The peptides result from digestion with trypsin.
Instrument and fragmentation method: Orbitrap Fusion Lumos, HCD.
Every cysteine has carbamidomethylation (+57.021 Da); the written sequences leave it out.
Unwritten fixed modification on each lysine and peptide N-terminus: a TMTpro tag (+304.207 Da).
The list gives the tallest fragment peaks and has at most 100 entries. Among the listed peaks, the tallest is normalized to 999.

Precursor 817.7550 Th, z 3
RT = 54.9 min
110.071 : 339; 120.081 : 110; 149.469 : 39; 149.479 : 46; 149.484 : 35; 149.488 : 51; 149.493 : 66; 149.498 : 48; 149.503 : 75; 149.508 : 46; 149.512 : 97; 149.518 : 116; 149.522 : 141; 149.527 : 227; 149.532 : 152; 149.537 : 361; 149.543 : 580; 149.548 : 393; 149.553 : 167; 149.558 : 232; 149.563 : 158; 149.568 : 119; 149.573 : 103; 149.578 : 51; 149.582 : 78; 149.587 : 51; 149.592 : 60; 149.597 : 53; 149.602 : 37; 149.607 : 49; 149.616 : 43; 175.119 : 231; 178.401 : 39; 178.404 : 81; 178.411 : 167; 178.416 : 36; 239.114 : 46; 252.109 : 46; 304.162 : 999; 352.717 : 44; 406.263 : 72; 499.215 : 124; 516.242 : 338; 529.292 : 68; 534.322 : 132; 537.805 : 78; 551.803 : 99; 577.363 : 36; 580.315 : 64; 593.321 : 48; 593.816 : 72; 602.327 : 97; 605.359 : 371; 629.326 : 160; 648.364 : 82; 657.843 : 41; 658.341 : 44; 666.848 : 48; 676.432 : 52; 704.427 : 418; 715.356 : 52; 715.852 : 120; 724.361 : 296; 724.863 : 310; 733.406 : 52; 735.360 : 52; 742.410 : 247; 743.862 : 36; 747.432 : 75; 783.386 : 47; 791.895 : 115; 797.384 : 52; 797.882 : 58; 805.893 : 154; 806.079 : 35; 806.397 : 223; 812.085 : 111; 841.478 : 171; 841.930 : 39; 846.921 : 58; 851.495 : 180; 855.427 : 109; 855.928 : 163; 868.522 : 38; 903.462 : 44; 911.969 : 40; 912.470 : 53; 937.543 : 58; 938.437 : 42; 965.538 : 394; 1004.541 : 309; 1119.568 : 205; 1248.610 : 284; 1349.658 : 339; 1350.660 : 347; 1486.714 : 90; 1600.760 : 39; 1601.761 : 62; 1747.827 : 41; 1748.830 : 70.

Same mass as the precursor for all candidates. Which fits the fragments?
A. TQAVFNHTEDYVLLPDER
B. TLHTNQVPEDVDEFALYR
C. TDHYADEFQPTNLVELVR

Option A: TQAVFNHTEDYVLLPDER. Matched ions (b and y): 27 for A, 2 for B and 3 for C.

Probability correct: 99%
Ion assignments:
y1: 175.119
y2: 304.162
y4: 516.242
y5: 629.326
y6: 742.410
y7: 841.478
y8: 1004.541
y9: 1119.568
y10: 1248.610
y11: 1349.658
y12: 1486.714
y12(2+): 743.862
y13: 1600.760
y14: 1747.827
b1: 406.263
b2: 534.322
b3: 605.359
b4: 704.427
b5: 851.495
b6: 965.538
b7(2+): 551.803
b8(2+): 602.327
b9(2+): 666.848
b10(2+): 724.361
b11(2+): 805.893
b12(2+): 855.427
b13(2+): 911.969
y4-17: 499.215
b8-18(2+): 593.321
b8-17(2+): 593.816
b9-18(2+): 657.843
b10-18(2+): 715.356
b10-17(2+): 715.852
b11-17(2+): 797.384
b12-17(2+): 846.921
b13-17(2+): 903.462
a3: 577.363
a4: 676.432
a6: 937.543
parent-17(3+): 812.085
HT internal: 239.114
NH internal: 252.109
H immonium: 110.071
F immonium: 120.081
b9-18(2+)+i: 658.341
b10(2+)+i: 724.863
b11-17(2+)+i: 797.882
b11(2+)+i: 806.397
b12(2+)+i: 855.928
b13(2+)+i: 912.470
y11+i: 1350.660
y13+i: 1601.761
y14+i: 1748.830